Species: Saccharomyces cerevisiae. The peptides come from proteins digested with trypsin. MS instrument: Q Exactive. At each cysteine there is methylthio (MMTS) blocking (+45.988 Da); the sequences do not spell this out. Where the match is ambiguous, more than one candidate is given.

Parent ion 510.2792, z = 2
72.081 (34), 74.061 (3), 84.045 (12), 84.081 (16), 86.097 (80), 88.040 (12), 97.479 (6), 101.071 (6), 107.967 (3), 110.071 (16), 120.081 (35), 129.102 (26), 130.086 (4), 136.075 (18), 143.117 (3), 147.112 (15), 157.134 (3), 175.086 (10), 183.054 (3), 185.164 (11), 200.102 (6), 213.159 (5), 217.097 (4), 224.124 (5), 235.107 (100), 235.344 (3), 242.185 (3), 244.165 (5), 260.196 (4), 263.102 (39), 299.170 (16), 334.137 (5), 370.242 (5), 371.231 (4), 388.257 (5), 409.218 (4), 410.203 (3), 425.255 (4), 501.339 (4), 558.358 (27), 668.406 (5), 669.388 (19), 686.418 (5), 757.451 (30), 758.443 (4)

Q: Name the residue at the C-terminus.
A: K = lysine.

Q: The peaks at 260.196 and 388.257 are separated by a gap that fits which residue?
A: They sit 128.061 apart, and that matches glutamine (Q) (residue mass 128.059).

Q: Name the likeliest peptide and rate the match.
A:
1. DFAQGIQLK - almost certain, 99%

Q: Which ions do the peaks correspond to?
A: a2 (235.107), immonium L/I (86.097), b2 (263.102), immonium F (120.081), y7 (757.451), y5 (558.358), y1-18 (129.102), y6-17 (669.388), immonium K-17 (84.081), int QGI (299.170), y1 (147.112), immonium Q-17 (84.045), a1 (88.040), int AQ (200.102), immonium Q (101.071), y3 (388.257), y6 (686.418), b3 (334.137), y3-18 (370.242), y1-17 (130.086), y2 (260.196), y3-17 (371.231), y4 (501.339), y2-18 (242.185)

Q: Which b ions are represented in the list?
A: b2 and b3.

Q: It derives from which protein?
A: Lysophospholipase NTE1 (NTE1, Q04958), residues 814 to 822.